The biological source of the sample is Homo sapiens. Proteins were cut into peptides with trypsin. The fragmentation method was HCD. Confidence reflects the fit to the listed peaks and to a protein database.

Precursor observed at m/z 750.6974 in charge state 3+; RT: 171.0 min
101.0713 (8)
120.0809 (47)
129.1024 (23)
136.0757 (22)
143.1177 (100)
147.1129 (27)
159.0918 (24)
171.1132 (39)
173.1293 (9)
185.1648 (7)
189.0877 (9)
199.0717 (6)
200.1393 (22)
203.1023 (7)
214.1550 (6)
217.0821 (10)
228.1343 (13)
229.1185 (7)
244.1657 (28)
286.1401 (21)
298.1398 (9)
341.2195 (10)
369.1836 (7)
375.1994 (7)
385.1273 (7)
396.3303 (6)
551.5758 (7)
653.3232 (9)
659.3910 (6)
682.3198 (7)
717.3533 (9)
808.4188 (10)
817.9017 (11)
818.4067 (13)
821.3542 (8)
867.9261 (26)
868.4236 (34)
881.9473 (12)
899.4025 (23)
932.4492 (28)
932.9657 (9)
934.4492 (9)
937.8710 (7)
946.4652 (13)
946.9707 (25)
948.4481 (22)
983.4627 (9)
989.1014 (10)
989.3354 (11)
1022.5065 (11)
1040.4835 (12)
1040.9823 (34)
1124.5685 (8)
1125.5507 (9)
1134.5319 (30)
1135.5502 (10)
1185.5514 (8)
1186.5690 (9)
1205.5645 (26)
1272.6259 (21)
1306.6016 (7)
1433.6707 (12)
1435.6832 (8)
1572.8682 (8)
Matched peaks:
147.1129  y1+ +K
659.3910  y5+
948.4481  y7+ +C(cam)E
1134.5319  y8+ +W
1205.5645  y9+ +A
1433.6707  y11+ +EV
717.3533  y11++
867.9261  y14++ +TTV
932.4492  y15++ +E
1040.4835  y17++ +DT
171.1132  b2+ +GL
286.1401  b3+ +D
129.1024  y1-H2O+
369.1836  b4-H2O+
143.1177  a2+
101.0713  immonium Q
159.0918  immonium W
868.4236  y14++ iso1
Candidate: GLDTETTVEVAWC(cam)ELQDRK, probability 0.99
PTMs: carbamidomethylation on C13; Monoisotopic mass: 2249.0634 Da; Precursor error: +3.1 ppm; Explained intensity: 45%; Backbone bonds with an ion: 10 of 18; Protein's organism: Homo sapiens; Measured neutral mass: 2249.070 Da